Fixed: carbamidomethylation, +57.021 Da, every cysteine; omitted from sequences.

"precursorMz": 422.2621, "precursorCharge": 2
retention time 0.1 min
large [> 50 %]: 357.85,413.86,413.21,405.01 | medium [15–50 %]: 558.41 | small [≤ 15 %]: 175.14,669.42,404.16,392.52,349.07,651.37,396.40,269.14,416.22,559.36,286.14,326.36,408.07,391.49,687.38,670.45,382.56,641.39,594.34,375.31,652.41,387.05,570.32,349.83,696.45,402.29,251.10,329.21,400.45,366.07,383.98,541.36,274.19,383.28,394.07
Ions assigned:
175.14	y1
274.19	y2
402.29	y3
558.41	y5
357.85	y6^2
286.14	b2
570.32	b5
669.42	b6
541.36	y5-NH3
269.14	b2-NH3
651.37	b6-H2O
413.21	p-H2O^2
559.36	y5 13C
670.45	b6 13C
Peptide matches: {"ERGVKVR": "very high, 99%"}
Calculated mass: 842.5086 Da; Precursor error: +1.2 ppm; Explained intensity: 52%; Protein match: 5'-3' exonuclease PLD3 (PLD3, Q8IV08); Species: Homo sapiens; Neutral mass: 842.510 Da; Termini: one end was not made by the enzyme; Order not shown by the fragments: G3-V4

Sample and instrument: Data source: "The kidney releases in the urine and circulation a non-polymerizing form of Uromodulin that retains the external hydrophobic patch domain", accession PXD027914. Biological source: Homo sapiens. Sample conditions: method: Orbitrap Fusion Lumos, chymotrypsin digest, CID. The protease used was chymotrypsin. Dissociation method: CID. Expect fragment mass errors of up to 0.5 m/z.